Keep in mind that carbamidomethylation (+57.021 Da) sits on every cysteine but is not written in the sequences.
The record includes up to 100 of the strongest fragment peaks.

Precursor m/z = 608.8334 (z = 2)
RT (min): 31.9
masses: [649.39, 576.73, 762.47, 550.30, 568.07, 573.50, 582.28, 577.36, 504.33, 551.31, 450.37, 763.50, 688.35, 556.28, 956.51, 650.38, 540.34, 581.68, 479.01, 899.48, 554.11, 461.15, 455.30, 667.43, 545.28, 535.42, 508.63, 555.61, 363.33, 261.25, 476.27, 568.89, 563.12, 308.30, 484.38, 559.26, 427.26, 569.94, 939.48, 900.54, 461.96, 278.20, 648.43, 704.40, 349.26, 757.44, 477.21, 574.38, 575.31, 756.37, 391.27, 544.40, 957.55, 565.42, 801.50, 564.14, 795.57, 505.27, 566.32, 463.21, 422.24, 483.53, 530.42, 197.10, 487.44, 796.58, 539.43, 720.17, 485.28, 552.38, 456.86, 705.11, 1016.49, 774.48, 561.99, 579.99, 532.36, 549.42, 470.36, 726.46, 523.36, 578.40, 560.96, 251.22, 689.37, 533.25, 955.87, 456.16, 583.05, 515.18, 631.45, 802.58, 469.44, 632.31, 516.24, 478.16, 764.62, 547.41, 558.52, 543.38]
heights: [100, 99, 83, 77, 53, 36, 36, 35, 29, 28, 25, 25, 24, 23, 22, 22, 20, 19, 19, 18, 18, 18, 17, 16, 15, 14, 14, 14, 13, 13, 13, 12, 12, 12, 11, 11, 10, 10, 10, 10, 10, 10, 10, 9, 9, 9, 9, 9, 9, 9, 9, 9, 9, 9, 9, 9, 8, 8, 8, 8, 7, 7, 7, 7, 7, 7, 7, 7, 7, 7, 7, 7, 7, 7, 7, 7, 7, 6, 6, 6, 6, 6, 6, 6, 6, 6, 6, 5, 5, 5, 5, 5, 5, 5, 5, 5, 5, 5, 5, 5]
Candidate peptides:
#1 M[Oxidation]LGHLVSNAPR[Label:13C(6)], confident, 99%
PTMs: oxidation on M1 and a heavy SILAC label on R11 | Formula: C45[13C]6H87N17O15S | Calculated monoisotopic mass: 1215.6490 Da | Precursor error: +2.7 ppm | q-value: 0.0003 | Species: Homo sapiens | Observed mass: 1215.652 Da | Order not shown by the fragments: S7-N8, P10-R11
Peak identities: 261.25 [b2 or y2-NH3] | 278.20 [y2] | 349.26 [y3] | 427.26 [a4] | 450.37 [y8^2] | 455.30 [b4] | 456.16 [b4 13C] | 479.01 [y9^2] | 532.36 [y5-H2O] | 535.42 [y10^2] | 540.34 [a5] | 550.30 [y5] | 551.31 [y5 13C] | 631.45 [y6-H2O] | 649.39 [y6] | 650.38 [y6 13C] | 667.43 [b6] | 762.47 [y7] | 763.50 [y7 13C] | 899.48 [y8] | 900.54 [y8 13C] | 939.48 [b9] | 956.51 [y9] | 957.55 [y9 13C]

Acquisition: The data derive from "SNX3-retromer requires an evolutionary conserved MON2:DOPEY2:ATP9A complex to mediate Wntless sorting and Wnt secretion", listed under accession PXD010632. Taxon: Homo sapiens. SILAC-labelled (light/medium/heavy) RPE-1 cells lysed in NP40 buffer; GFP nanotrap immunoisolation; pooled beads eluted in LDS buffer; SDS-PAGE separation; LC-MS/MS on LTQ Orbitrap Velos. Sample conditions: strain: RPE-1; material: cell lysate; extract: GFP nanotrap immunoprecipitation; silac channels: GFP (light), GFP-SNX3 (medium), GFP-SNX12 (heavy). Cleaved with trypsin. How were the spectra acquired? On LTQ Orbitrap Velos, using CID. Fragments were measured at unit resolution, so match them within 0.5 m/z.